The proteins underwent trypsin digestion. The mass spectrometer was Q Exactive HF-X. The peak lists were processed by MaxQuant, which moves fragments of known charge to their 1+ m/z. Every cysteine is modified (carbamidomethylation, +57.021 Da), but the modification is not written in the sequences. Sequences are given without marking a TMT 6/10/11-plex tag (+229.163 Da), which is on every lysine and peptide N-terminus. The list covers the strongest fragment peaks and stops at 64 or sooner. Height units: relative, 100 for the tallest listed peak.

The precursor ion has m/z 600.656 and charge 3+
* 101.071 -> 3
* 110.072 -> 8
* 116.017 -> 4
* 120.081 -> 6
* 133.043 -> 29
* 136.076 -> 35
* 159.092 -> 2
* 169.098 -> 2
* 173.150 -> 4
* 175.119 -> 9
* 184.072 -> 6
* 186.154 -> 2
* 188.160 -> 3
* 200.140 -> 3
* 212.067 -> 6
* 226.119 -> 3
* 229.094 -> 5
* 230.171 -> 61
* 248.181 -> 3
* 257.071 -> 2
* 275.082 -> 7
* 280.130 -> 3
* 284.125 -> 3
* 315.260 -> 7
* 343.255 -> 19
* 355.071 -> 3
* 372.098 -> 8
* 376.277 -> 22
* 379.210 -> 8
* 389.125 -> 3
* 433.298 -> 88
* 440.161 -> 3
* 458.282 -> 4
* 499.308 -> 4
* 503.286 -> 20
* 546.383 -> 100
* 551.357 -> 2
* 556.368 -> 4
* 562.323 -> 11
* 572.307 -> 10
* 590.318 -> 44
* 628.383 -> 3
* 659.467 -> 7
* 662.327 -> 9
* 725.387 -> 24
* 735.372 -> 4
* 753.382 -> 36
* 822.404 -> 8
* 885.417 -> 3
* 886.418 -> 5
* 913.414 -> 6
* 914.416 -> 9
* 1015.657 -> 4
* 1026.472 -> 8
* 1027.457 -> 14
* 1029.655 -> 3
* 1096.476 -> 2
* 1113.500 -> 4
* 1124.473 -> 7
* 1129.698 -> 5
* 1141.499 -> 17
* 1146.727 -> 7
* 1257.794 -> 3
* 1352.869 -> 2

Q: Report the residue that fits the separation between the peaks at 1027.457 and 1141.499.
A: For a gap of 114.042, the match is asparagine (N), with residue mass 114.043.

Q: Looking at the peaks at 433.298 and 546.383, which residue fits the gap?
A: Between the peaks lies a gap of 113.085, matching leucine or isoleucine (L/I), for which the residue mass is 113.084.

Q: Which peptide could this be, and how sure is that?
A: ICSYCNNILGK, probability 0.99

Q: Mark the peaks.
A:
376.277,y1
433.298,y2
546.383,y3
659.467,y4
343.255,b1
503.286,b2
590.318,b3
753.382,b4
913.414,b5
1027.457,b6
1141.499,b7
572.307,b3-H2O
735.372,b4-H2O
1124.473,b7-NH3
315.260,a1
562.323,a3
725.387,a4
885.417,a5
1113.500,a7
229.094,int NN
275.082,int CN
389.125,int CNN
133.043,imm(C(cam))
136.076,imm(Y)
230.171,tag ion